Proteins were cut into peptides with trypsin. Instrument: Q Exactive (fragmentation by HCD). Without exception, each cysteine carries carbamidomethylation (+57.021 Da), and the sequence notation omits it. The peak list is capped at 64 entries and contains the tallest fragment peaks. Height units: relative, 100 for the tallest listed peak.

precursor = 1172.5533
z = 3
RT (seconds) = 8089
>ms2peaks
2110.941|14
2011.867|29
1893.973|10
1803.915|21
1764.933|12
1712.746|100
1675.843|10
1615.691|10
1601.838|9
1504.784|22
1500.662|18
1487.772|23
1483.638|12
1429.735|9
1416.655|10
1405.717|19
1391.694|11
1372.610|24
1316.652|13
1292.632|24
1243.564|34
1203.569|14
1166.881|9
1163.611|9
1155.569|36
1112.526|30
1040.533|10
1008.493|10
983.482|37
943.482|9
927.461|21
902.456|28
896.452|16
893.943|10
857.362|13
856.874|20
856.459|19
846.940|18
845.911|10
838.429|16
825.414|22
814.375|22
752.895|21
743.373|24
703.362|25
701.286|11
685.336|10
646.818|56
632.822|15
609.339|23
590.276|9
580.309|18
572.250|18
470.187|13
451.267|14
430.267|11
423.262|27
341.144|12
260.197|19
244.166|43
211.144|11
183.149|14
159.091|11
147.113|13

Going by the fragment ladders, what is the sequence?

Precursor (3+) at m/z 1172.5533: neutral mass 3514.638 Da.

y series | from C-terminus | start H2O + H+ (19.018):
y1 147.113: +128.095 = K
y2 260.197: +113.084 = L/I
y3 423.262: +163.065 = Y
y4 609.339: +186.077 = W
y6 825.414: +216.075 = a gap, perhaps D + T, or E + S
y7 896.452: +71.038 = A
y8 983.482: +87.030 = S
y9 1112.526: +129.044 = E
y10 1243.564: +131.038 = M
y11 1372.610: +129.046 = E
y12 1500.662: +128.052 = Q
y13 1615.691: +115.029 = D
y14 1712.746: +97.055 = P
y 2011.867: +299.121 = an unassigned stretch
y 2110.941: +99.074 = V
Remaining mass between the last y ion and MH+: 1404.70 = an unassigned stretch

Reading the b ions from the N-terminus, with a proton (1.007) as the start:
b2 211.144: +210.137 = a gap, perhaps L/I + P
b 572.250: +361.106 = an unassigned stretch
b 685.336: +113.086 = L/I
b 814.375: +129.039 = E
b 927.461: +113.086 = L/I
b 1040.533: +113.072 = L/I
b 1155.569: +115.036 = D
b 1292.632: +137.063 = H
b 1405.717: +113.085 = L/I
b 1504.784: +99.067 = V
b 1675.843: +171.059 = a gap, perhaps G + N
b 1803.915: +128.072 = Q

Combined: [210.137][361.106]LELLDHLV[171.059]QPDQEMESA[216.075]WYLK. These steps give only the mass of each gap. Mass does not tell L from I, so L stands for either.

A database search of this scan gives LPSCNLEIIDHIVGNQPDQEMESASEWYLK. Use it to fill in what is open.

The gap of 210.137 is LP, calculated 210.137.
The gap of 361.106 is SC(cam)N, calculated 361.106.
The gap of 171.059 is GN, calculated 171.064.
The gap of 216.075 is SE, calculated 216.075.
The peptide's calculated mass is 3514.638 Da.

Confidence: 90%
Other contenders: PLSCNLEIIDHIVGNQPDQEMESASEWYLK 5%
Ions assigned (best match): y1 (147.113), y2 (260.197), y3 (423.262), y4 (609.339), y6 (825.414), y7 (896.452), y8 (983.482), y9 (1112.526), y10 (1243.564), y11 (1372.610), y12 (1500.662), y13 (1615.691), y14 (1712.746), y14++ (856.874), y17 (2011.867), y18 (2110.941), b2 (211.144), b5 (572.250), b6 (685.336), b7 (814.375), b8 (927.461), b9 (1040.533), b10 (1155.569), b11 (1292.632), b11++ (646.818), b12 (1405.717), b12++ (703.362), b13 (1504.784), b13++ (752.895), b15 (1675.843), b15++ (838.429), b16 (1803.915), b16++ (902.456), b18++ (1008.493), y12-NH3 (1483.638), b16-NH3++ (893.943), a2 (183.149), p-NH3+++ (1166.881), internal QPD (341.144), internal PDQE (470.187), imm W (159.091)